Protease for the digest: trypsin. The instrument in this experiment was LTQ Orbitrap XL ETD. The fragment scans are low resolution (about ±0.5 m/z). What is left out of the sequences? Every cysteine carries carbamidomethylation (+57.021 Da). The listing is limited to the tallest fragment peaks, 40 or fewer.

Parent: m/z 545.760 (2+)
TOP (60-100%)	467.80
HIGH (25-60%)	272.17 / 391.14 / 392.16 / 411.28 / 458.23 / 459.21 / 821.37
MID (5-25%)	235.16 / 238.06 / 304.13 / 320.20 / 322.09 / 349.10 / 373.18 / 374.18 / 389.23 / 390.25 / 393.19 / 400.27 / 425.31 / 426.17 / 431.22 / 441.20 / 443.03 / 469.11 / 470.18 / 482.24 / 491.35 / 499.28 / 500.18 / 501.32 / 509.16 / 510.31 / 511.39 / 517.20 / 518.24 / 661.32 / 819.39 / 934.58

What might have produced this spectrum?
1) GVICCTQPR	secure

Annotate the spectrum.
y2 (272.17), y3 (400.27), y4 (501.32), y5 (661.32), y6 (821.37), y6²⁺ (411.28), y7 (934.58), y7²⁺ (467.80), y8²⁺ (517.20), b7 (819.39)

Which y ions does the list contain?
y2, y3, y4, y5, y6, y7 and y8.

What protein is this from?
RNA helicase (TCDM_04813, V5BPV3), residues 439 to 447.